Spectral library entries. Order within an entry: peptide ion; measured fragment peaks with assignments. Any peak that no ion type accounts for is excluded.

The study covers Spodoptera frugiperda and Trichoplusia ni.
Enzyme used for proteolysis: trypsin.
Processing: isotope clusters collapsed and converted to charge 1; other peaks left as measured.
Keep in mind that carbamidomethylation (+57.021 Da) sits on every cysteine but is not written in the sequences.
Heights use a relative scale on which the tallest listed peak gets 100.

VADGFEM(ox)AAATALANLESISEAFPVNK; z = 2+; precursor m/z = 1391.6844
120.081 8 imm F
129.103 6 y1-H2O
147.113 2 y1
169.134 3 int(PV-CO)
197.128 4 int(PV)
219.079 8 int(M(ox)A)
228.135 2 int(NL)
243.143 2 y2-H2O
244.129 4 y2-NH3
259.076 3 int(EM(ox)-H2O)
261.156 32 y2
277.086 4 int(EM(ox))
290.117 3 int(M(ox)AA)
311.171 4 int(PVN)
320.124 3 int(DGF)
343.164 3 b4
360.225 2 y3
391.161 3 int(ADGF)
439.268 4 y4-H2O
440.251 3 y4-NH3
457.277 100 y4
481.173 3 int(GFEM(ox))
604.346 21 y5
675.380 10 y6
766.300 3 b7
773.352 4 b8-CH4SO
804.433 3 y7
837.344 3 b8
891.460 16 y8
908.380 3 b9
1091.575 10 y10
1220.616 5 y11
1447.743 6 y13
1518.767 4 y14
1803.939 3 y17
Chance of being right: 0.99

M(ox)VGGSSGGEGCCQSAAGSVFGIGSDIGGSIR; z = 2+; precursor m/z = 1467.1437
133.043 1 imm C(cam)
175.119 21 y1
219.116 11 a2
247.111 7 b2
271.177 2 y2-NH3
288.203 5 y2
289.095 3 int(CQ)
297.155 3 b4-CH4SO
304.133 4 b3
361.153 3 b4
375.235 6 y3
432.256 12 y4
448.184 2 b5
449.127 2 int(CCQ)
472.255 2 y5-NH3
489.277 39 y5
506.150 1 int(GCCQ)
574.234 2 b7-H2O
602.361 63 y6
631.256 2 b8-H2O
700.367 2 y7-NH3
717.387 11 y7
760.291 2 b9-H2O
778.303 2 b9
804.420 12 y8
843.435 2 y9-H2O
861.441 100 y9
974.525 15 y10
1013.528 4 y11-H2O
1031.546 64 y11
1091.388 2 b12-CH4SO
1160.610 3 y12-H2O
1178.616 58 y12
1277.687 18 y13
1364.717 14 y14
1421.738 42 y15
1475.756 2 y16-NH3
1492.775 33 y16
1563.813 17 y17
1650.844 18 y18
Chance of being right: 0.99

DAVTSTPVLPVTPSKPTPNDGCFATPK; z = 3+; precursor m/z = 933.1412
129.102 32 y1-H2O
147.113 11 y1
159.076 26 a2
169.133 39 int(PV-CO)
171.113 8 int(AV)
173.129 6 int(VT-CO)
183.113 7 int(VT-H2O)
185.092 5 int(PS)
187.071 75 b2
197.128 74 int(PV)
199.108 9 int(TP)
201.123 28 int(VT)
216.134 10 int(SK)
226.155 12 y2-H2O
244.166 55 y2
258.145 10 a3
280.166 18 int(TPV-H2O)
286.140 55 b3
298.176 39 int(TPV)
310.212 38 int(PVL)
313.187 36 int(PSK)
345.213 15 y3
369.176 16 b4-H2O
385.209 6 int(STPV)
387.188 38 b4
411.260 15 int(TPVL)
414.235 10 int(TPSK)
456.208 14 b5-H2O
557.255 13 b6-H2O
563.318 7 y5
607.381 9 int(PVLPVT)
610.357 11 int(PVTPSK)
780.370 23 y7
1106.492 24 y10
1286.582 9 y12-H2O
1304.593 59 y12
1598.766 11 y15-H2O
1616.771 66 y15
1717.817 21 y16
1895.929 17 y18-H2O
1913.941 100 y18
2027.028 20 y19
2223.148 43 y21
Chance of being right: 0.99